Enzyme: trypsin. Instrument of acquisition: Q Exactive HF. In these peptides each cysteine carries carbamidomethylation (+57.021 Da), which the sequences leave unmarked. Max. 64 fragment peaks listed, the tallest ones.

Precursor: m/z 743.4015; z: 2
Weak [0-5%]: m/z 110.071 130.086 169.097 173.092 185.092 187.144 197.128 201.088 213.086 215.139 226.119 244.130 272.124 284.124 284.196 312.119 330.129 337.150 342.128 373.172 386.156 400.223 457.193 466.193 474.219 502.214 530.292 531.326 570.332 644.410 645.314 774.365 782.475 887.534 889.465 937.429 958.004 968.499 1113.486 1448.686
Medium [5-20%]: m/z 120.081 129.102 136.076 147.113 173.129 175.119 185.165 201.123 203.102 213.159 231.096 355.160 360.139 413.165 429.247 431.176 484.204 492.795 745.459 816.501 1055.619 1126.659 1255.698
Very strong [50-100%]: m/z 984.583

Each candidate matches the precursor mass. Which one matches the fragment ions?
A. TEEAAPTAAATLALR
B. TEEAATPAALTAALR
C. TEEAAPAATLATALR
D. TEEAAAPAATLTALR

The answer is C.

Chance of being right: 99%
Interpreted peaks:
  169.097 int AP
  173.092 int AT
  175.119 y1
  187.144 int TL-CO
  197.128 int TL-H2O
  201.088 int EA
  203.102 a2
  213.086 b2-H2O
  215.139 int TL
  226.119 int AAT-H2O
  231.096 b2
  244.130 int AAT
  272.124 int EAA
  312.119 int EEA-H2O
  330.129 int EEA
  342.128 b3-H2O
  360.139 b3
  413.165 b4-H2O
  431.176 b4
  474.219 a5
  484.204 b5-H2O
  492.795 y10 2+
  502.214 b5
  531.326 y5
  644.410 y6
  745.459 y7
  816.501 y8
  887.534 y9
  984.583 y10
  1055.619 y11
  1126.659 y12
  1255.698 y13